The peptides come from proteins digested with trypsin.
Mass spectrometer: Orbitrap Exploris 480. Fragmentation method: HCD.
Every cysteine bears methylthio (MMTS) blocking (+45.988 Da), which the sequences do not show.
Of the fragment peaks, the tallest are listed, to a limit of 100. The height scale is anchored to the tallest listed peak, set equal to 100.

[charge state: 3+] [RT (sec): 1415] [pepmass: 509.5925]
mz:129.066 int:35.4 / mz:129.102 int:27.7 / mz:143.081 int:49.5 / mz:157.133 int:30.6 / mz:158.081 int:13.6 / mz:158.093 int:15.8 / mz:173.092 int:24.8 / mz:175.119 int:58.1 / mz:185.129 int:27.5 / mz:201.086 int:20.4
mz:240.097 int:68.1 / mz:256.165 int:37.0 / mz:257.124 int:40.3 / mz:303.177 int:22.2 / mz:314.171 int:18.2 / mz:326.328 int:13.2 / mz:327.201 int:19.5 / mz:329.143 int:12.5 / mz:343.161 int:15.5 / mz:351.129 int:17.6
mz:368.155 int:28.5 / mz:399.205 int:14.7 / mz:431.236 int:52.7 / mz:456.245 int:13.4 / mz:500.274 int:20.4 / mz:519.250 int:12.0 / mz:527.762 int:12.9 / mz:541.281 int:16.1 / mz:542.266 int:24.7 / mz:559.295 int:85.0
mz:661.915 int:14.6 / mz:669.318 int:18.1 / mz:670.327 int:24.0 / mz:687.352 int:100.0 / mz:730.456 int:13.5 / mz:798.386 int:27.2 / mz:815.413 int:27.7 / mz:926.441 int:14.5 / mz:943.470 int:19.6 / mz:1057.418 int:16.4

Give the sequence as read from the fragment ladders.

Precursor m/z 509.5925 at 3+ works out to 1525.756 Da neutral mass.

With water plus a proton (19.018) as the starting point, the y ladder from the C-terminus reads:
y1 175.119: +156.101 = R
y2 303.177: +128.058 = Q
y3 431.236: +128.059 = Q
y4 559.295: +128.059 = Q
y5 687.352: +128.057 = Q
y6 815.413: +128.061 = Q
y7 943.470: +128.057 = Q
End of the y ladder to MH+: 583.29 = an unresolved gap

b ladder, starting at 1.007 for a proton, read from the N-terminus:
b2 143.081: +142.074 = maybe A + A
b3 256.165: +113.084 = L/I
b4 327.201: +71.036 = A
b5 456.245: +129.044 = E

Given the precursor mass, the b ion at 456.245 and the y ion at 943.470 break bonds that are 128.06 apart: Q

That gives <142.074>LAEQQQQQQQR; these steps do not settle the rest. Any L could be I.

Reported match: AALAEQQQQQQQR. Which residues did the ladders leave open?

142.074 Da is AA, whose residues add up to 142.074.
The peptide's calculated mass is 1525.760 Da.

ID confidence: confident
Labelled peaks: 175.119 [y1] | 303.177 [y2] | 431.236 [y3] | 559.295 [y4] | 687.352 [y5] | 815.413 [y6] | 943.470 [y7] | 143.081 [b2] | 256.165 [b3] | 327.201 [b4] | 456.245 [b5] | 158.093 [y1-17] | 541.281 [y4-18] | 542.266 [y4-17] | 670.327 [y5-17] | 798.386 [y6-17] | 926.441 [y7-17] | 157.133 [internal AL-28] | 173.092 [internal AE-28] | 185.129 [internal AL] | 201.086 [internal AE] | 257.124 [internal QQ] | 314.171 [internal LAE] | 329.143 [internal AEQ]